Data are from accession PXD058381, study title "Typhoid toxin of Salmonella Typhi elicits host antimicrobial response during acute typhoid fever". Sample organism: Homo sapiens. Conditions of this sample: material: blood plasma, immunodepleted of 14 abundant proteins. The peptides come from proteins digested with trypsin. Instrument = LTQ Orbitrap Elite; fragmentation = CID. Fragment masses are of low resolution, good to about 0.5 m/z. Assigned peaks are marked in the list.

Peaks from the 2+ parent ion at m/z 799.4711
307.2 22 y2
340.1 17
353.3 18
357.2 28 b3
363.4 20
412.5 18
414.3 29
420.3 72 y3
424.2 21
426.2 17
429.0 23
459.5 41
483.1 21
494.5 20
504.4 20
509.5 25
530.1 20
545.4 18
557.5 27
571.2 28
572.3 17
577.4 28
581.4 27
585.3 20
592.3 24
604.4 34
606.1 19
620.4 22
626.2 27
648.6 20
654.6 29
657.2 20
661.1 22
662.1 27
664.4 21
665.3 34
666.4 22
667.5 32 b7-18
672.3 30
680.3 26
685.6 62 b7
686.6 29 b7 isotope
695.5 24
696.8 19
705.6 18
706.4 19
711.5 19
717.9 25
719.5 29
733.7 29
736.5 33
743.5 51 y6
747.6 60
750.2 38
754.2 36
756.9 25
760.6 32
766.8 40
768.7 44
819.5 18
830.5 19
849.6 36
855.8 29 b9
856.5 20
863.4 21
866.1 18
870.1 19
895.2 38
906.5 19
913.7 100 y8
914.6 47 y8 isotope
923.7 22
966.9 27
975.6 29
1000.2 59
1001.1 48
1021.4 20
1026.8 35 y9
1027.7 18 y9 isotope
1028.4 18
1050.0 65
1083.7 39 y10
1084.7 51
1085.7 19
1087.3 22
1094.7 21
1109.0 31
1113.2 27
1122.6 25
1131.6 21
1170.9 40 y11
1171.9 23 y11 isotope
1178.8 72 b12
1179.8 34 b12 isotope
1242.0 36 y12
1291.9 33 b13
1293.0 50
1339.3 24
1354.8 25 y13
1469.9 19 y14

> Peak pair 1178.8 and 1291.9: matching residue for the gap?
gap=113.1; residue=leucine or isoleucine (L/I); residue mass=113.1

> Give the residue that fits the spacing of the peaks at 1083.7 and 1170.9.
Observed difference: 87.2. Matching residue: serine (S). Residue mass: 87.0.

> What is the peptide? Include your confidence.
KDIASGLIGPLIIC(cam)K, probability 98%

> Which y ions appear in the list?
y2, y3, y6, y8, y9, y10, y11, y12, y13 and y14.

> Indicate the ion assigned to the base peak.
That's y8 at m/z 913.7, in other words the last 8 residues (IGPLIICK), charge 1+.

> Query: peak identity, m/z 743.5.
mz=743.5; ion=y6; description=the last 6 residues (PLIICK), charge 1+